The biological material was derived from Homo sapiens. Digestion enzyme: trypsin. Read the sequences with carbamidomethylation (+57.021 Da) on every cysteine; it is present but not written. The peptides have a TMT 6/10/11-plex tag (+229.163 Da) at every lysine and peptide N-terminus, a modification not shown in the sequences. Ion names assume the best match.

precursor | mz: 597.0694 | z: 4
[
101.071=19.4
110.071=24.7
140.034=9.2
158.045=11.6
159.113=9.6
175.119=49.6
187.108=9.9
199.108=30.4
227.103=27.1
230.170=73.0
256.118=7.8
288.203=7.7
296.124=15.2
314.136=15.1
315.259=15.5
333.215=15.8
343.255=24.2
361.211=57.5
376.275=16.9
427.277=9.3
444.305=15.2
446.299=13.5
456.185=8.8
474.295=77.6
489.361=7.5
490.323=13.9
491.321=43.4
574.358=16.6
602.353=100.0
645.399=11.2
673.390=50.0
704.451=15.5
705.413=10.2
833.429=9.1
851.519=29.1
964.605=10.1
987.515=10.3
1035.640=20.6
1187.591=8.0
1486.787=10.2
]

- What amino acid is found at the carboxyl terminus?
  R (arginine).

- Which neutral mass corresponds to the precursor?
  Result 2384.248 Da; calc: (m/z − 1.00728) × 4.

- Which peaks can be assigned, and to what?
  Imm-Q = 101.071, Imm-H = 110.071, int(SV-CO) = 159.113, y_1 = 175.119, int(SV) = 187.108, int(PE-CO) = 199.108, int(PE) = 227.103, intact tag = 230.170, int(PES-H2O) = 296.124, int(PES) = 314.136, a_1 = 333.215, b_1 = 361.211, y_3-NH3 = 427.277, y_3 = 444.305, a_2 = 446.299, b_2 = 474.295, a_3 = 574.358, b_3 = 602.353, a_4 = 645.399, b_4 = 673.390, y_6-NH3 = 833.429, y_7 = 987.515, y_9 = 1187.591, y_12 = 1486.787

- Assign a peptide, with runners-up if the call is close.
  - MLQAPESVLAEHYQDLRR (0.99)

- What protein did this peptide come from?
  Nucleoside diphosphate kinase, mitochondrial (NME4, O00746), residues 73 to 90.

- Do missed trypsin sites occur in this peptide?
  1; cleavage was missed after R17.

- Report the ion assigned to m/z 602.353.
  Peak m/z 602.353 -> b_3: the first 3 residues (MLQ), charge 1+.